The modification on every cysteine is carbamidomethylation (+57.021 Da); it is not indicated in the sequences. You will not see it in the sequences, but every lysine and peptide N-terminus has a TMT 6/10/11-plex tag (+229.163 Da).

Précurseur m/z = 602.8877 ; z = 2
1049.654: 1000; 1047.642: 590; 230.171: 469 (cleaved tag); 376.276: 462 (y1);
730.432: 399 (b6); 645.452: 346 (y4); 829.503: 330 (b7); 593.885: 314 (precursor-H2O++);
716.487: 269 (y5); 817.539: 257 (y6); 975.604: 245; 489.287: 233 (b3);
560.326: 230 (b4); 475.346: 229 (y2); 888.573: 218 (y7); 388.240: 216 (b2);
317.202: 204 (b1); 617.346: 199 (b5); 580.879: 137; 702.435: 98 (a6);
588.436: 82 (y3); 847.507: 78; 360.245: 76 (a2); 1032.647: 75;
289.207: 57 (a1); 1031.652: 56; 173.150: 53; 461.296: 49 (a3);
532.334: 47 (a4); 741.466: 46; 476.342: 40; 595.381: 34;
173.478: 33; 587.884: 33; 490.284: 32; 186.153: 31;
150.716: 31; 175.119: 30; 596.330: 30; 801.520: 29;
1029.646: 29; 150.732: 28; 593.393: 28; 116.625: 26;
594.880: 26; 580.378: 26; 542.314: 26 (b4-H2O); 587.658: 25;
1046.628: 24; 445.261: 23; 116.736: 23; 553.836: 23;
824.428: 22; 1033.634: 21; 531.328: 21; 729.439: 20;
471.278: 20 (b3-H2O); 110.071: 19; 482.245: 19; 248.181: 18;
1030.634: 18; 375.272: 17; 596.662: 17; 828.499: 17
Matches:
#1 SATAGLVK (0.99)
Mods: only the fixed ones
Mass error: +1.3 ppm
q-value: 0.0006
Residues whose order the peaks leave open: none

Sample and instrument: Derived from Chlamydomonas reinhardtii. The sample was digested using trypsin. Spectra from Orbitrap Fusion, fragmentation method HCD.